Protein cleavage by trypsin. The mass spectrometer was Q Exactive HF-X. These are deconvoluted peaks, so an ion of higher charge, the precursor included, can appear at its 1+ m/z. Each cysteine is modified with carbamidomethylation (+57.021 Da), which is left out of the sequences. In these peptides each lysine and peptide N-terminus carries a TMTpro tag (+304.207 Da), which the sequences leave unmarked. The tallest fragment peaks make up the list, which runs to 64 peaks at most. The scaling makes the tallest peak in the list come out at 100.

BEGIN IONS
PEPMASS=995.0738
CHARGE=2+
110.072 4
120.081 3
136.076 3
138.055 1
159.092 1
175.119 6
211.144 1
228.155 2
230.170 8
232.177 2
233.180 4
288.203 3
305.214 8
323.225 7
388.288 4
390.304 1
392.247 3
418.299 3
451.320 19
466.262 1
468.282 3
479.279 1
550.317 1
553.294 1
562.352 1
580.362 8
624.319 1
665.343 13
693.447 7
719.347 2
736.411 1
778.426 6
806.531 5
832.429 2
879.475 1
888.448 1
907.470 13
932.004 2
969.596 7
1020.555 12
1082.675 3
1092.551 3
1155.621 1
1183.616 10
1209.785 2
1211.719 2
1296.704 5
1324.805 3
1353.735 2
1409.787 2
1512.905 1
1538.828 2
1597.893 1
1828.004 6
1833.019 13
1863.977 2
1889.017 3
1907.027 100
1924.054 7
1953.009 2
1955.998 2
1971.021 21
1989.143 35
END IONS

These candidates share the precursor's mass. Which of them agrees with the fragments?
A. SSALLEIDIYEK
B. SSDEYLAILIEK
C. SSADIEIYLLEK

C, that is, SSADIEIYLLEK. Number of matched b and y ions: 8 for A, 11 for B and 20 for C.

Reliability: 99%
Fragment annotation:
| m/z | ion |
|---|---|
| 1989.143 | prec+ |
| 451.320 | y1+ |
| 665.343 | b4+ |
| 907.470 | b6+ |
| 1020.555 | b7+ |
| 1183.616 | b8+ |
| 580.362 | y2+ |
| 305.214 | tag ion |
| 693.447 | y3+ |
| 969.596 | y5+ |
| 778.426 | b5+ |
| 1296.704 | b9+ |
| 806.531 | y4+ |
| 392.247 | b1+ |
| 1082.675 | y6+ |
| 136.076 | immonium Y |
| 1324.805 | y8+ |
| 1538.828 | b11+ |
| 1409.787 | b10+ |
| 1211.719 | y7+ |
| 479.279 | b2+ |
| 550.317 | b3+ |
| 1155.621 | a8+ |
| 562.352 | y2-H2O+ |
| 1597.893 | y11+ |
| 879.475 | a6+ |